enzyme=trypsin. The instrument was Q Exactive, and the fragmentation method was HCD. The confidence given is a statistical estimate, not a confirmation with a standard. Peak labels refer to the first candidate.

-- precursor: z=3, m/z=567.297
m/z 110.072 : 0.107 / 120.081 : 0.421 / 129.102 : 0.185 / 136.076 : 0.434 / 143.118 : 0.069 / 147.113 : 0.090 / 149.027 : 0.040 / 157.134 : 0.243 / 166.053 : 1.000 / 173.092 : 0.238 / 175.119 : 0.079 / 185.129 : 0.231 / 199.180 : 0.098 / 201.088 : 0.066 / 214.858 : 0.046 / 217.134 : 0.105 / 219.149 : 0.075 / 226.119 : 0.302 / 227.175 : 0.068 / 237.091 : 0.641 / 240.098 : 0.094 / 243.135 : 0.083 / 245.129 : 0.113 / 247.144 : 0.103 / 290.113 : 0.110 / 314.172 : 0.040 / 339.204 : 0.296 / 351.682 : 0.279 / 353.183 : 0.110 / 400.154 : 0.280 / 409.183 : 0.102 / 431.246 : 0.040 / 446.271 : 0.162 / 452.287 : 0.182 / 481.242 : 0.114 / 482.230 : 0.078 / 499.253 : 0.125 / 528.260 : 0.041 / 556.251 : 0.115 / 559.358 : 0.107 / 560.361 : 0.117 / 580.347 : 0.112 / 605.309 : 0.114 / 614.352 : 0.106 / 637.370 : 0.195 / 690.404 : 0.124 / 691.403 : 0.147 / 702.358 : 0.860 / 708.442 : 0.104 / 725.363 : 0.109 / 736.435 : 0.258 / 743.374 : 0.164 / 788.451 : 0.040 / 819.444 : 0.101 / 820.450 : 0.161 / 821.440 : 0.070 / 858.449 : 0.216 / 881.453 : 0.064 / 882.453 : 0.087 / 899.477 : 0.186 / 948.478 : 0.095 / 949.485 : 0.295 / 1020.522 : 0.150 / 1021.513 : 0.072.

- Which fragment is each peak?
  imm(H): 110.072
imm(F): 120.081
y1-H2O: 129.102
y1: 147.113
b2-NH3: 240.098
y6 2+: 351.682
b3-NH3: 353.183
int PSSH: 409.183
y3: 431.246
b4-H2O: 481.242
b4-NH3: 482.230
b4: 499.253
int PSSHF: 556.251
y5: 605.309
y6: 702.358
b6-H2O: 725.363
b6: 743.374
y8: 858.449
b8-H2O: 881.453
b8: 899.477

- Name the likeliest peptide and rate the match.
  1. QQLEPFVGVPSSHFK (very strong, 99%)
Probable co-eluting peptide: LAEEMLSLAR, 2+, precursor 566.80. Ions: y1 175.119, b2 185.129, b3 314.172, y4 446.271, y5 559.358, y6 690.404, y7 819.444